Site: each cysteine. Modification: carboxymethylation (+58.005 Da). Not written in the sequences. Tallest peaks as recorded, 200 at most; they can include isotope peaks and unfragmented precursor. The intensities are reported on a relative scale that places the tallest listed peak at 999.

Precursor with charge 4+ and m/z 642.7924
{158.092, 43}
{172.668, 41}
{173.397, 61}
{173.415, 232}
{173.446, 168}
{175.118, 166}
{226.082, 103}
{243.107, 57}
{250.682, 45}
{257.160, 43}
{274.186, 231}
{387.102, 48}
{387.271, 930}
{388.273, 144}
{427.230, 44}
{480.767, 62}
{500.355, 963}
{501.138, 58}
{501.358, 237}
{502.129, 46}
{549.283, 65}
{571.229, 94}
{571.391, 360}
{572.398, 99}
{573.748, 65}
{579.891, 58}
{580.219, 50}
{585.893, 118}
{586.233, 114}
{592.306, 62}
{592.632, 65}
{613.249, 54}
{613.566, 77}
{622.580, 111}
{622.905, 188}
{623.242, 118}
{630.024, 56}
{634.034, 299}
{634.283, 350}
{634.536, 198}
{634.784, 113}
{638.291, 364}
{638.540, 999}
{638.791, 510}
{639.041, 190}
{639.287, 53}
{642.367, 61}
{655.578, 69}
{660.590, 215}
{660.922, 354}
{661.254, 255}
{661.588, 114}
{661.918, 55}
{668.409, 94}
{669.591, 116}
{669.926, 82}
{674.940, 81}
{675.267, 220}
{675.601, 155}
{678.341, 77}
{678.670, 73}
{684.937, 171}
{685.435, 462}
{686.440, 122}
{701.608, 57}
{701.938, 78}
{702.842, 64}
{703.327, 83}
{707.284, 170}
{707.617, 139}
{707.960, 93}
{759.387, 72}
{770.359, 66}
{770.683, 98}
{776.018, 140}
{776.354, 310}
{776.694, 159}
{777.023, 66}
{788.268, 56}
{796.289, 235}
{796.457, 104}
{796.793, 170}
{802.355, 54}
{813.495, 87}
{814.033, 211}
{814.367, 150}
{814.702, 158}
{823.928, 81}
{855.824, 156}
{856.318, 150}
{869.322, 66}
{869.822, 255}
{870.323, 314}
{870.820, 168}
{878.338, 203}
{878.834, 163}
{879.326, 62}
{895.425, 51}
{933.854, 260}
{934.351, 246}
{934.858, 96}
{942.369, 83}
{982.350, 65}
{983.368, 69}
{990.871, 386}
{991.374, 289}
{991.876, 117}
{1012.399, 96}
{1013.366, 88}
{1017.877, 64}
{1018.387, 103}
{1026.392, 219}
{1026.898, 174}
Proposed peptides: {"QNCDQFEKLGEYGFQNALIVR, carrying a calcium ion in place of two protons (+37.947 Da) at an undetermined site": "90%"}
Protein match: Albumin (ALB, P02769)
Location: 413-433
Precursor neutral mass: 2567.140 Da
Marked peaks: 158.092 (y(1)-NH3); 175.118 (y(1)); 226.082 (b(2)-NH3); 243.107 (b(2)); 250.682 (y(4)(2+)); 257.160 (y(2)-NH3); 274.186 (y(2)); 387.102 (b(3)-NH3); 387.271 (y(3)); 388.273 (y(3) M+1); 427.230 (QNAL internal); 500.355 (y(4)); 501.138 (b(4)-H2O); 501.358 (y(4) M+1); 502.129 (b(4)-NH3); 549.283 (y(14)(3+)); 571.391 (y(5)); 572.398 (y(5) M+1); 573.748 (b(9)-H2O(2+)); 592.306 (y(15)(3+)); 638.291 (precursor-H2O(4+)); 638.540 (precursor-NH3(4+)); 638.791 (precursor-NH3(4+) M+1); 639.041 (precursor-NH3(4+) M+2); 639.287 (precursor-NH3(4+) M+3); 668.409 (y(6)-NH3); 685.435 (y(6)); 686.440 (y(6) M+1); 702.842 (y(12)(2+)); 759.387 (y(13)(2+)); 776.018 (y(19)(3+)); 776.354 (y(19)(3+) M+1); 776.694 (y(19)(3+) M+2); 777.023 (y(19)(3+) M+3); 796.289 (b(13)-NH3(2+)); 796.457 (y(7)-NH3); 796.793 (b(13)-NH3(2+) M+1); 813.495 (y(7)); 814.033 (y(20)(3+)); 814.367 (y(20)(3+) M+1); 814.702 (y(20)(3+) M+2); 869.322 (b(14)-H2O(2+)); 869.822 (b(14)-NH3(2+)); 870.323 (b(14)-NH3(2+) M+1); 870.820 (b(14)-NH3(2+) M+2); 878.338 (b(14)(2+)); 878.834 (b(14)(2+) M+1); 933.854 (b(15)-NH3(2+)); 934.351 (b(15)-NH3(2+) M+1); 934.858 (b(15)-NH3(2+) M+2); 942.369 (b(15)(2+)); 990.871 (b(16)-NH3(2+)); 991.374 (b(16)-NH3(2+) M+1); 991.876 (b(16)-NH3(2+) M+2); 1026.392 (b(17)-NH3(2+)); 1026.898 (b(17)-NH3(2+) M+1)

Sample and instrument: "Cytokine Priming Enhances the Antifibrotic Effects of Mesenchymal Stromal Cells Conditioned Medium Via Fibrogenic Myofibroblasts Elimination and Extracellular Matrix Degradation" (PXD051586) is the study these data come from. The sample derives from Homo sapiens. The sample: strain: adipose-derived mesenchymal stromal cells; material: conditioned medium; treatment: none (resting); extract: proteins retained on 3 kDa filter. Proteolytic enzyme: trypsin. Which instrument? Orbitrap Fusion.